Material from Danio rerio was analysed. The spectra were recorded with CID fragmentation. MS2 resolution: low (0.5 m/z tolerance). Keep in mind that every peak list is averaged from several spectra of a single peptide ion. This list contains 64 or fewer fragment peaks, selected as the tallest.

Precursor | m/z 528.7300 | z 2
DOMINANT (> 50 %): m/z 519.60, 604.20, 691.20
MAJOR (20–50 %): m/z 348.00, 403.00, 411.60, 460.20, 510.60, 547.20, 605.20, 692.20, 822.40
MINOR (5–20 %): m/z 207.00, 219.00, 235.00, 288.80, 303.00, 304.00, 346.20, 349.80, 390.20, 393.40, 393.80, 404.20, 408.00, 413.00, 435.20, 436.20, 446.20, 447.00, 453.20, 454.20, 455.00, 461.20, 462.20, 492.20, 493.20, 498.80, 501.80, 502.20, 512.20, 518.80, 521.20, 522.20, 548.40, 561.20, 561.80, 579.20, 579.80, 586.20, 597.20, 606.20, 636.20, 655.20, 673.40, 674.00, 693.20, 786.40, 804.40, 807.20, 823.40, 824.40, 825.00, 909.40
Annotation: y4 at 346.20, y5 at 403.00, y6 at 460.20, y7 at 547.20, y8 at 604.20, y9 at 691.20, y10 at 822.40, y10^2 at 411.60, y11 at 909.40, b2 at 235.00, b4 at 453.20, b6 at 597.20, y8-18 at 586.20, b3-18 at 348.00, b4-18 at 435.20, b5-18 at 492.20, b6-18 at 579.20, b7-18 at 636.20, b10-18 at 807.20, a2 at 207.00, parent-18^2 at 519.60, y6 iso1 at 461.20, y8 iso1 at 605.20, y9 iso1 at 692.20, y10 iso1 at 823.40
Top candidate: FSMSGSGGGGGR
Estimated confidence: very high, 99%
Formula: C41H65N15O16S | Share of listed intensity explained: 65% | Residues whose order the peaks leave open: G9-R12